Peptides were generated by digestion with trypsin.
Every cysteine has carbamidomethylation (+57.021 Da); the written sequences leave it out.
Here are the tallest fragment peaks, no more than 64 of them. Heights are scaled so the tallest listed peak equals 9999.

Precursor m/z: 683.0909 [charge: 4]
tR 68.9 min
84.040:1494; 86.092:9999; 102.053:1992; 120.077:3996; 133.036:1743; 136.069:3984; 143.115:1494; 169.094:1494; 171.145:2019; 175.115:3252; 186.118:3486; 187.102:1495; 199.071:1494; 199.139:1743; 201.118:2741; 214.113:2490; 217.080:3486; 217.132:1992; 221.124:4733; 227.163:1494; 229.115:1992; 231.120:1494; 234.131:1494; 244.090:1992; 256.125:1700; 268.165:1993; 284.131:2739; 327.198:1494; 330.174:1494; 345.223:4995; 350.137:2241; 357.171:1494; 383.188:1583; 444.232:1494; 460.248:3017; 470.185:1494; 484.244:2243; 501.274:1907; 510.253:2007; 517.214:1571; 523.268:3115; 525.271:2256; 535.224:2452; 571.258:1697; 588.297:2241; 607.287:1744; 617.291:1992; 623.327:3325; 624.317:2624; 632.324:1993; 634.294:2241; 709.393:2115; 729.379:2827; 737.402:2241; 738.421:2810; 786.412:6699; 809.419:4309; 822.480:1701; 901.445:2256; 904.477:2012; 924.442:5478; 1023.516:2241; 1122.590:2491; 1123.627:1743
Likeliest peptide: TFDNGVICASEQSVVVVDSVYDAVR, probability 0.90
Monoisotopic mass: 2728.3014 Da
Share of listed intensity explained: 31%
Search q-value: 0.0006
Residues whose order the peaks leave open: T1-G5, I7-V15, S19-V20, A23-V24
Ions assigned: y_1 (175.12) | y_3 (345.22) | y_4 (460.25) | y_5 (623.33) | y_7 (809.42) | y_8 (924.44) | y_9 (1023.52) | y_10 (1122.59) | b_5 (535.22) | b_6 (634.29) | b_2-H2O (231.12) | b_5-H2O (517.21) | b_7-H2O (729.38) | a_2 (221.12) | YDA internal (350.14) | VICA internal (444.23) | imm(E) (102.05)